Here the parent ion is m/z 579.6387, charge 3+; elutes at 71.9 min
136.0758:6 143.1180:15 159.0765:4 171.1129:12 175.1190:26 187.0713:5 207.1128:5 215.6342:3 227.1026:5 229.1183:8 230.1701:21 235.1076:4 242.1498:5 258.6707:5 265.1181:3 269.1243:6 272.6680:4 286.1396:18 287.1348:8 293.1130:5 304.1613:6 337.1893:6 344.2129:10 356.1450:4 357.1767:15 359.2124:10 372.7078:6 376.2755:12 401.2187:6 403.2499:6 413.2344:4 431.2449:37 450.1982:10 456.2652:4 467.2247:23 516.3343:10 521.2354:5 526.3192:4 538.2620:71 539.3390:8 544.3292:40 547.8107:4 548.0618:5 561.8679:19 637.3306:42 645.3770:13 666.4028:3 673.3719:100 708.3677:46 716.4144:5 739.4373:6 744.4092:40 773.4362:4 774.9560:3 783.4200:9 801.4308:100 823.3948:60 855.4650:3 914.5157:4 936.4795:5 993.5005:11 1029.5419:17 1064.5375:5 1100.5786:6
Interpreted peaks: 175.1190 = y1; 304.1613 = y2; 467.2247 = y3; 538.2620 = y4; 637.3306 = y5; 708.3677 = y6; 823.3948 = y7; 936.4795 = y8; 993.5005 = y9; 1064.5375 = y10; 344.2129 = b1; 431.2449 = b2; 544.3292 = b3; 673.3719 = b4; 744.4092 = b5; 801.4308 = b6; 914.5157 = b7; 1029.5419 = b8; 1100.5786 = b9; 287.1348 = y2-17; 450.1982 = y3-17; 521.2354 = y4-17; 413.2344 = b2-18; 526.3192 = b3-18; 783.4200 = b6-18; 403.2499 = a2; 516.3343 = a3; 645.3770 = a4; 716.4144 = a5; 773.4362 = a6; 143.1180 = internal-GL-28; 159.0765 = internal-DA-28; 171.1129 = internal-GL; 187.0713 = internal-DA; 207.1128 = internal-AY-28; 229.1183 = internal-LD; 235.1076 = internal-AY; 242.1498 = internal-AGL; 265.1181 = internal-YE-28; 286.1396 = internal-GLD; 293.1130 = internal-YE; 357.1767 = internal-AGLD; 136.0758 = imm Y; 230.1701 = tag ion
Best candidate: [TMT6plex]-NSLEAGLDAVAYER
How sure: high, 99%
Mods: a TMT 6/10/11-plex tag on the N-terminus | Chemical formula: C72[13C]4H122N19[15N]O26 | Intensity explained: 87% | Cleavages seen: 13 of 13 | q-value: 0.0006 | Protein's organism: Drosophila melanogaster | Measured neutral mass: 1735.894 Da

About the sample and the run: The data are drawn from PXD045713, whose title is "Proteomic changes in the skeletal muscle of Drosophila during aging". The sample originates from Drosophila melanogaster. Conditions of this sample: run type: fraction series; strain: w1118; material: thorax (skeletal muscle), male; mixed conditions: age 1 week and 8 weeks; fraction: 7. The protein sample was treated with trypsin for digestion. Run on Orbitrap Fusion, fragmented with HCD.